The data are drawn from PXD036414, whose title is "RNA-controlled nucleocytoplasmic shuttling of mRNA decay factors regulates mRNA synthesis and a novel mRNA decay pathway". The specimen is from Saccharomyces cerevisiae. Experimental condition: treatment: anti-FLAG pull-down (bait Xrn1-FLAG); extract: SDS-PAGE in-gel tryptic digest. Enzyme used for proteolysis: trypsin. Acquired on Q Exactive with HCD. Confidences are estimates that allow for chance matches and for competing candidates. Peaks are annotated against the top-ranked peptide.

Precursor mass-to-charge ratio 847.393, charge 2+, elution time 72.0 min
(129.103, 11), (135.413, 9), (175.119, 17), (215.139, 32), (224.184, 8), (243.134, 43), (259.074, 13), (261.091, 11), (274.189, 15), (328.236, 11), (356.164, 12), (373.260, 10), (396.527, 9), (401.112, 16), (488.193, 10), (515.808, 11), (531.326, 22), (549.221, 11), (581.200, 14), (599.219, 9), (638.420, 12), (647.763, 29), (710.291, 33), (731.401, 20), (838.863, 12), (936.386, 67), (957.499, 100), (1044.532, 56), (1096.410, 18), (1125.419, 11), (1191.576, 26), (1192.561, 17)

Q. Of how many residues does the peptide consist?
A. 15 residues long.

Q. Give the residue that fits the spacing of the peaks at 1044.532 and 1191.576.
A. The residue mass of methionine (M) with oxidation is 147.035, which matches the gap of 147.044.

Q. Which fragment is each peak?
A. y1+ (175.119) | a2+ (215.139) | b2+ (243.134) | ME internal (261.091) | y2+ (274.189) | b3-H2O+ (356.164) | y3+ (373.260) | y5+ (531.326) | y7+ (731.401) | y9+ (957.499) | y10+ (1044.532) | y11+ (1191.576)

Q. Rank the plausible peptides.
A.
1. EIMEM(+15.99)SPEAEGTVVR	99%

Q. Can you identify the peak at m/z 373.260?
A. The ion y3+ accounts for m/z 373.260: the last 3 residues (VVR), charge 1+.

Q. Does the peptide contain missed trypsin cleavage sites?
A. No.

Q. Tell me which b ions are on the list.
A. b2.